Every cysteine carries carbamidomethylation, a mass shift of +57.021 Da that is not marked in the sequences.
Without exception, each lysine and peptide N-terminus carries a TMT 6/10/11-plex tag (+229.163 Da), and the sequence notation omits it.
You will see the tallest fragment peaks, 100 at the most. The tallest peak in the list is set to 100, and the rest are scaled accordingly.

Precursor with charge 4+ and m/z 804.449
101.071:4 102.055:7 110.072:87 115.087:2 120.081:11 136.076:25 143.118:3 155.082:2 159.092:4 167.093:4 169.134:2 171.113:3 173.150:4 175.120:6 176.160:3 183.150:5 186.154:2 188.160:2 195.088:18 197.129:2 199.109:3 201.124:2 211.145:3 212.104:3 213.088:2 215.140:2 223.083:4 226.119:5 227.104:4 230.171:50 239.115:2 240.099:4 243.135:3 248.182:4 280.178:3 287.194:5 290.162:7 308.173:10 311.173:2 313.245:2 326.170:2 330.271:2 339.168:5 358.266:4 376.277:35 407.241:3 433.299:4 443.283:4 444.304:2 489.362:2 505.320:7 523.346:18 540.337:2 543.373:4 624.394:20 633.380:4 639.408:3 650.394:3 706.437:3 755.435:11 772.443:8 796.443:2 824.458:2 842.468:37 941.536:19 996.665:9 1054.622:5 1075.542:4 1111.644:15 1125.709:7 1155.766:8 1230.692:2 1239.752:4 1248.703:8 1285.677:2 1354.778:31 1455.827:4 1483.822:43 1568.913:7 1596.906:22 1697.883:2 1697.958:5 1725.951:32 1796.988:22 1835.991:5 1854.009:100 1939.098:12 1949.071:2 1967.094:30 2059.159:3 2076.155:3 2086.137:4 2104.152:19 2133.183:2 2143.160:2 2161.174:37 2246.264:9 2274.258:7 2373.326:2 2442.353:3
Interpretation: GVGPVKENDEIEAGIHGLVSMTFK
Conf.: 0.99
Alternative assignments: n/a
Chemical formula: C135[13C]12H239N32[15N]3O42S | Theoretical neutral mass: 3213.7676 Da | Matched intensity: 83% | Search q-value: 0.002 | Observed mass: 3213.767 Da | Stretches of unproven order: V2-G3
Matched peaks:
- 102.055: Imm-E
- 110.072: Imm-H
- 120.081: Imm-F
- 143.118: int(GI-CO)
- 155.082: int(GP)
- 167.093: int(HG-CO)
- 169.134: int(PV-CO)
- 171.113: int(GI)
- 195.088: int(HG)
- 197.129: int(PV)
- 215.140: int(EI-CO)
- 230.171: tag ion
- 243.135: int(EI)
- 287.194: b1
- 308.173: int(GIH)
- 358.266: a2
- 376.277: y1
- 407.241: int(HGLV)
- 443.283: b3
- 523.346: y2
- 540.337: b4
- 624.394: y3
- 639.408: b5
- 755.435: y4
- 824.458: y5-H2O
- 842.468: y5
- 941.536: y6
- 996.665: b6
- 1054.622: y7
- 1111.644: y8
- 1125.709: b7
- 1230.692: b20²⁺
- 1239.752: b8
- 1248.703: y9
- 1354.778: b9
- 1455.827: a10
- 1483.822: b10
- 1568.913: a11
- 1596.906: b11
- 1697.958: a12
- 1725.951: b12
- 1796.988: b13
- 1835.991: b14-H2O
- 1854.009: b14
- 1939.098: a15
- 1949.071: b15-H2O
- 1967.094: b15
- 2076.155: a16
- 2086.137: b16-H2O
- 2104.152: b16
- 2133.183: a17
- 2143.160: b17-H2O
- 2161.174: b17
- 2246.264: a18
- 2274.258: b18
- 2373.326: b19
- 2442.353: b20-H2O

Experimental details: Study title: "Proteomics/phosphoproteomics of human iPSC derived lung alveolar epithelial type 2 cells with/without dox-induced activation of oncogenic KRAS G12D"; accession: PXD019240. Sample origin: Homo sapiens. The sample: strain: iPSC line with NKX2-1 GFP and SFTPC tdTomato reporters; material: iPSC-derived alveolar epithelial type 2 cells; genotype: doxycycline-inducible KRAS G12D in AAVS1; extract: whole proteome; tmt mix: doxycycline vs vehicle. Digestion enzyme: trypsin. The experiment used Q Exactive HF-X as its mass spectrometer. The software merged each recognised isotope cluster into one peak at charge 1.